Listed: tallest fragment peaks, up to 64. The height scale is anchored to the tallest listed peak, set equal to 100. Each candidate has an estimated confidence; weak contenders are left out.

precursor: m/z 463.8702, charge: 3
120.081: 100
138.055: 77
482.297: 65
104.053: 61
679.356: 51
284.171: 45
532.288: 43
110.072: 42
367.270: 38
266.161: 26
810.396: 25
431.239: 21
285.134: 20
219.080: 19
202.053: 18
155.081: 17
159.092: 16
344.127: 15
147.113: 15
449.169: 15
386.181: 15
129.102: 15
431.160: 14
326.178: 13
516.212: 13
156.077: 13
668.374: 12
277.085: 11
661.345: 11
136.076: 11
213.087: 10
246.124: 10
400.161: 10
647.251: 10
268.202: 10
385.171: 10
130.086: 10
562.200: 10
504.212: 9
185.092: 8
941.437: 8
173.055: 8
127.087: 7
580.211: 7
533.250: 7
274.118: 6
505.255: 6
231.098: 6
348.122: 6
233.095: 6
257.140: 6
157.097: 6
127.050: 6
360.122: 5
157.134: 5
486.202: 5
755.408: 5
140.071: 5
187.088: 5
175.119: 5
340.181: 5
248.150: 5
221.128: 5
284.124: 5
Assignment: AM[Oxidation]ETMMFTFHK
Confidence: firm
Other contenders: n/a
Molecular formula: C61H92N14O17S3
Mass error: -2.8 ppm
Explained intensity: 62%
Cleavages seen: 9 of 10
Protein match: Protein S100-A10 (S100A10, P60903)
Protein positions: 8-18
Taxon: Homo sapiens
Peak labels: 147.11 -> y1 | 284.17 -> y2 | 431.24 -> y3 | 532.29 -> y4 | 679.36 -> y5 | 340.18 -> y5++ | 810.40 -> y6 | 941.44 -> y7 | 219.08 -> b2 | 348.12 -> b3 | 449.17 -> b4 | 580.21 -> b5 | 129.10 -> y1-H2O | 130.09 -> y1-NH3 | 266.16 -> y2-H2O | 661.35 -> y5-H2O | 155.08 -> b2-CH4SO | 284.12 -> b3-CH4SO | 385.17 -> b4-CH4SO | 431.16 -> b4-H2O | 516.21 -> b5-CH4SO | 562.20 -> b5-H2O | 647.25 -> b6-CH4SO | 213.09 -> internal ET-H2O | 231.10 -> internal ET | 233.10 -> internal TM | 257.14 -> internal FH-CO | 277.09 -> internal M[Oxidation]E | 285.13 -> internal FH | 386.18 -> internal TFH | 533.25 -> internal FTFH | 104.05 -> M immonium | 110.07 -> H immonium | 120.08 -> F immonium

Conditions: The biological source of the sample is Homo sapiens. Conditions of this sample: material: saliva; clinical group: healthy; fraction: 5. The fragmentation method was HCD.